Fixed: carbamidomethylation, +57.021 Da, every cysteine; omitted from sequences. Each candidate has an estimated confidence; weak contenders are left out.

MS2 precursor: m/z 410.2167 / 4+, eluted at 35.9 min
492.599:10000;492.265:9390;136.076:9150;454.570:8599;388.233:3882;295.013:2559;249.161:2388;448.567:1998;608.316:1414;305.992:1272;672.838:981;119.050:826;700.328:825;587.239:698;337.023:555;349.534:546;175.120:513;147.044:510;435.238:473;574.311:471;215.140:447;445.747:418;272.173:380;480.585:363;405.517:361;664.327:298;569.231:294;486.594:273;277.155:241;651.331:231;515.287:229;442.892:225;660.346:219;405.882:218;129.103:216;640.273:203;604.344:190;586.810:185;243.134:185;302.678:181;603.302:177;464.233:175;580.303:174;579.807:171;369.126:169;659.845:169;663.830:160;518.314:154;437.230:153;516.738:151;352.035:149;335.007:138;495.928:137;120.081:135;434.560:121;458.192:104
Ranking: {"YLEGERDAIRYPR": "99%"}
PTMs: none
Chemical formula: C72H112N22O22
Calculated mass: 1636.8322 Da
Mass error: +3.4 ppm
Explained intensity: 77%
Protein match: E3 ubiquitin-protein ligase UBR2 (UBR2, Q8IWV8)
Residues: 1583-1595
Protein's organism: Homo sapiens
Measured neutral mass: 1636.838 Da
Explained peaks: 136.08 = immonium Y, 175.12 = y1, 215.14 = int. LE-28, 243.13 = int. LE, 249.16 = a2, 272.17 = y2, 277.16 = b2, 349.53 = y8^3+, 388.23 = y6^2+, 435.24 = y3, 437.23 = y7-17^2+, 445.75 = y7^2+, 454.57 = y11^3+, 492.27 = y12^3+, 492.60 = y12^3+ M+1, 515.29 = y8-17^2+, 574.31 = y4-17, 579.81 = y9-17^2+, 580.30 = y9-17^2+ M+1, 608.32 = y10-17^2+, 672.84 = y11-17^2+

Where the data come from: Species sampled: Homo sapiens. Digestion: trypsin. Dissociation method: HCD.